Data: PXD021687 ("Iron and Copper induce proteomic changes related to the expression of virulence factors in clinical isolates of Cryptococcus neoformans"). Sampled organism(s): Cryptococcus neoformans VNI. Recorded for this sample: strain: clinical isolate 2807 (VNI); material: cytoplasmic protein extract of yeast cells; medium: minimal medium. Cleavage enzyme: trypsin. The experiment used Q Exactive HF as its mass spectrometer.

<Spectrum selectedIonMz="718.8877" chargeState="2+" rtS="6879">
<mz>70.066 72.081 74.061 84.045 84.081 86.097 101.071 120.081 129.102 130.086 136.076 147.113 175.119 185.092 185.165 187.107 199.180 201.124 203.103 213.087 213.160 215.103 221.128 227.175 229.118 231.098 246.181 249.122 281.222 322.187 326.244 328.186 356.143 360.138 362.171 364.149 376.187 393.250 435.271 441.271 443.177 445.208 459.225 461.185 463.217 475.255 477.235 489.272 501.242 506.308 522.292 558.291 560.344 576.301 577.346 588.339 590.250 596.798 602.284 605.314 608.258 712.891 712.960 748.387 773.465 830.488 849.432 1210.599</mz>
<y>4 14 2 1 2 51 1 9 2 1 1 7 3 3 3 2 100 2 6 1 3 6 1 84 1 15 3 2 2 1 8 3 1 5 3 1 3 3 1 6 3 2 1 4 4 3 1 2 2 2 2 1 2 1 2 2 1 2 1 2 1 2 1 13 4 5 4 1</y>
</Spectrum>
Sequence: LIVDFTPEEFVK
Certainty: 0.99
PTMs: none | Monoisotopic mass: 1435.7599 Da | Error: +0.7 ppm | Explained intensity: 82% | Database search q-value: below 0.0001 | Protein: L-fuconate dehydratase (CNAG_03599, J9VFH5) | Location: 284-295 | Observed mass: 1435.761 Da | Stretches of unproven order: P7-E8
Fragment matches:
70.066  immonium P
72.081  immonium V
74.061  immonium T
84.045  immonium E-18
84.081  immonium K-17
86.097  immonium L/I
120.081  immonium F
129.102  y1-18
130.086  y1-17
147.113  y1
185.165  int. IV-28
187.107  int. VD-28
199.180  a2
213.160  int. IV
215.103  int. VD
221.128  int. FT-28
227.175  b2
246.181  y2
249.122  int. FT
326.244  b3
328.186  int. IVD
356.143  int. PEE
362.171  int. VDF
364.149  int. DFT
376.187  int. EFV
393.250  y3
441.271  b4
463.217  int. VDFT
475.255  int. IVDF
522.292  y4
560.344  a5
588.339  b5
596.798  y10-18^2
602.284  int. PEEFV
748.387  y6
849.432  y7
1210.599  y10